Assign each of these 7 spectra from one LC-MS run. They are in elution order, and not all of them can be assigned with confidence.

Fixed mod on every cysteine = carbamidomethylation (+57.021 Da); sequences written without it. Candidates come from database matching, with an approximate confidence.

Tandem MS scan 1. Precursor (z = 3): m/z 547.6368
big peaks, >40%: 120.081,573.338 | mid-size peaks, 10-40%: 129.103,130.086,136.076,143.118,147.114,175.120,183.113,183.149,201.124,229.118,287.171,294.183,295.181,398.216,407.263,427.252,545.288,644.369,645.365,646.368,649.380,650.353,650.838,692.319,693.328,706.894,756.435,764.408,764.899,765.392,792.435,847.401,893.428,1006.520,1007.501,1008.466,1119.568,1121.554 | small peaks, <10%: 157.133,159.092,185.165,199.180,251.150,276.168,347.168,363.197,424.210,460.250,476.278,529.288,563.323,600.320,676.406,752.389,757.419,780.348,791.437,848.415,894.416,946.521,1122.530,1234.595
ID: LDLTEK[Methyl]DYEILFK
Assignment confidence: 50%
Lower-ranked matches: LDLTEKDYE[Methyl]ILFK (15%); LDLTE[Methyl]KDYEILFK (15%); LDLTEKD[Methyl]YEILFK (10%)
Matched peaks, taking the likeliest candidate:
120.081: imm F
764.408: y12 2+
294.183: y2
147.114: y1
129.103: y1-H2O
201.124: a2
706.894: y11 2+
229.118: b2
136.076: imm Y
650.353: y10 2+
130.086: y1-NH3
1121.554: b9
398.216: y6-NH3 2+
407.263: y3

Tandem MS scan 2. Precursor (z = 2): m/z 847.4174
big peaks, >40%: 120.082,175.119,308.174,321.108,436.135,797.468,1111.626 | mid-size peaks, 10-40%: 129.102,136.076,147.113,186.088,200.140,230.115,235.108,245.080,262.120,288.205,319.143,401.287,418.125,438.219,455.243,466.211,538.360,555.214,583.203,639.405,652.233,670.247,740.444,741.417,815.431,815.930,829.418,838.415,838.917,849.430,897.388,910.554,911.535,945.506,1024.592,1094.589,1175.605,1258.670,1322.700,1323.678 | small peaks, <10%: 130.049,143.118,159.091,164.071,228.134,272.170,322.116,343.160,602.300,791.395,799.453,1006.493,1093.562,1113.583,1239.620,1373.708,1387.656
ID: [Formyl]-YEDFSNLGTTHLLR
Assignment confidence: 85%
Lower-ranked matches: none of these (15%)
Matched peaks:
797.468: y7
436.135: b3
120.082: imm F
321.108: b2
1111.626: y10
175.119: y1
910.554: y8
1024.592: y9
583.203: b4
740.444: y6
136.076: imm Y
288.205: y2
838.917: precursor-H2O 2+ 13C
639.405: y5
1094.589: y10-NH3
200.140: NL-CO internal
1258.670: y11
418.125: b3-H2O
555.214: a4
401.287: y3
652.233: b5-H2O
245.080: ED internal
838.415: precursor-H2O 2+
235.108: FS internal
670.247: b5
164.071: a1
228.134: NL internal
1373.708: y12

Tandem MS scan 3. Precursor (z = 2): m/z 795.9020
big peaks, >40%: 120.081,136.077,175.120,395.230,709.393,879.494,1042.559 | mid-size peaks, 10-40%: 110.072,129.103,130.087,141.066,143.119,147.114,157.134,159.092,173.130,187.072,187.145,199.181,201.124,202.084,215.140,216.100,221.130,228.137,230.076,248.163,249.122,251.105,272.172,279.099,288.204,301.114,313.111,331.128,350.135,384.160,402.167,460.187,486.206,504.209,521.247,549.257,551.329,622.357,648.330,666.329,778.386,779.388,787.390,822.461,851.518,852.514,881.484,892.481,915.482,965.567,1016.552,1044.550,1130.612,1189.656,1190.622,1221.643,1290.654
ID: AN[Deamidated]NTFYGLSAGVFTK
Assignment confidence: 95%
Matched peaks:
879.494: y9
1042.559: y10
120.081: imm F
395.230: y3
709.393: y7
136.077: imm Y
129.103: y1-H2O
147.114: y1
230.076: N[Deamidated]N internal
301.114: b3
248.163: y2
787.390: precursor-NH3 2+
551.329: y5
622.357: y6
1290.654: y12
822.461: y8
201.124: LS internal
331.128: N[Deamidated]NT internal
130.087: y1-NH3
402.167: b4
216.100: NT internal
173.130: LS-CO internal
187.072: b2
202.084: N[Deamidated]N-CO internal
221.130: TF-CO internal
228.137: AGV internal
249.122: TF internal

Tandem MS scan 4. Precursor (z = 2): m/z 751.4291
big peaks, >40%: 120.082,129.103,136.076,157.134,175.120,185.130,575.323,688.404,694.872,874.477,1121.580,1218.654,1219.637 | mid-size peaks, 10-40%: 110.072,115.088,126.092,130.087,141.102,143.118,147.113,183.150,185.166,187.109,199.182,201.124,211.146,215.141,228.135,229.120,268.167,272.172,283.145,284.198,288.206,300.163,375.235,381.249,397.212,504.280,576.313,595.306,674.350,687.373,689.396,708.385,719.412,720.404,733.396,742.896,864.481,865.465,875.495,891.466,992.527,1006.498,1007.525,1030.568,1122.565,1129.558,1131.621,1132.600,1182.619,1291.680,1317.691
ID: ALVSTK[Formyl]WLAESIR
Assignment confidence: 90%
Matched peaks:
185.130: b2
175.120: y1
874.477: y7
1218.654: y10
157.134: a2
575.323: y5
688.404: y6
1030.568: y8
1131.621: y9
375.235: y3
284.198: b3
504.280: y4
288.206: y2
1317.691: y11
742.896: precursor-NH3 2+

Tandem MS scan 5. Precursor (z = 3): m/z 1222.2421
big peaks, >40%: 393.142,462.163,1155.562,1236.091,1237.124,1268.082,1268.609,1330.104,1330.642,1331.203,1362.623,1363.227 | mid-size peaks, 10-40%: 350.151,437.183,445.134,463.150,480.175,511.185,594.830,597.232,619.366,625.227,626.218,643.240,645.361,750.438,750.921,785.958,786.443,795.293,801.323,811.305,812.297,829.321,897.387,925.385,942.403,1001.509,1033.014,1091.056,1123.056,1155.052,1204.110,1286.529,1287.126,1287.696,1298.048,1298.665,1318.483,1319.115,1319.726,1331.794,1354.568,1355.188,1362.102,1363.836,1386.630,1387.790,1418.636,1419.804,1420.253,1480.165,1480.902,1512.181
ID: no peptide assigned

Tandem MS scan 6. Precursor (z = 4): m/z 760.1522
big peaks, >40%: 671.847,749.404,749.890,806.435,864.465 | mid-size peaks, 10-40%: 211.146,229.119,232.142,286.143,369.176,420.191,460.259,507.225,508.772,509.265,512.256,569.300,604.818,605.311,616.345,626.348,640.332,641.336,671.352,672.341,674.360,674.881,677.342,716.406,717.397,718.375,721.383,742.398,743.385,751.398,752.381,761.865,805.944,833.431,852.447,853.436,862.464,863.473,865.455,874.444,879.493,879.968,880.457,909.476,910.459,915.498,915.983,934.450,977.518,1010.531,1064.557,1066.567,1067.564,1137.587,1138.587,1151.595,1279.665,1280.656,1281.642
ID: LPVQTSPEGLDAAFIGVPLDTGTSN[Deamidated]RPGAR
Assignment confidence: 75%
Lower-ranked matches: none of these (25%)
Matched peaks:
749.890: y15 2+
671.847: y13 2+
806.435: y16 2+
879.968: y17 2+
509.265: y10 2+
909.476: b9
721.383: y14 2+
915.498: y18 2+
1137.587: b11
211.146: b2
286.143: TSP internal
1279.665: b13
852.447: b8
626.348: b6

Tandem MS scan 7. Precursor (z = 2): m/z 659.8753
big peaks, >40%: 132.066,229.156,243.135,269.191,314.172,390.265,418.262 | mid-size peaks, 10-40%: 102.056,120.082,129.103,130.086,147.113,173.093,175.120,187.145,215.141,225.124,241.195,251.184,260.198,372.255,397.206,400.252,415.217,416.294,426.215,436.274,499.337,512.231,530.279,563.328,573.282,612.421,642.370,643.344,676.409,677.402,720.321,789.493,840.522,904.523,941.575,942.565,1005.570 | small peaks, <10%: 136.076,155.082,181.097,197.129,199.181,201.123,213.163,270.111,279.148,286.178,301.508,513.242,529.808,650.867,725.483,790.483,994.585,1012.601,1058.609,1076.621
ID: [Formyl]-TLATDILM[Oxidation]GVLK
Assignment confidence: 85%
Lower-ranked matches: none of these (15%)
Matched peaks:
243.135: b2
314.172: b3
676.409: y6
215.141: a2
147.113: y1
1005.570: y9
260.198: y2
904.523: y8
941.575: y9-CH4SO
225.124: b2-H2O
563.328: y5
129.103: y1-H2O
840.522: y8-CH4SO
789.493: y7
397.206: b4-H2O
173.093: AT internal
415.217: b4
130.086: y1-NH3
102.056: a1
286.178: a3
650.867: precursor-H2O 2+
155.082: AT-H2O internal
213.163: VL internal

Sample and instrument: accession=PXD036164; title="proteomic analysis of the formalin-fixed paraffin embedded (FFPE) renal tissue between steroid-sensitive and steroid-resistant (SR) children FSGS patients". Species: Homo sapiens. FFPE sections deparaffinized (xylene, ethanol series), lysed/reduced/alkylated at 99°C, trypsin digested, C18 desalted; EASY-nLC 1200 C18 75 min gradient on Q Exactive HF-X, DDA, HCD. Sample details: material: kidney biopsy, formalin-fixed paraffin-embedded; clinical group: focal segmental glomerulosclerosis (children). The protein sample was treated with trypsin for digestion. The peptide ions were fragmented by HCD.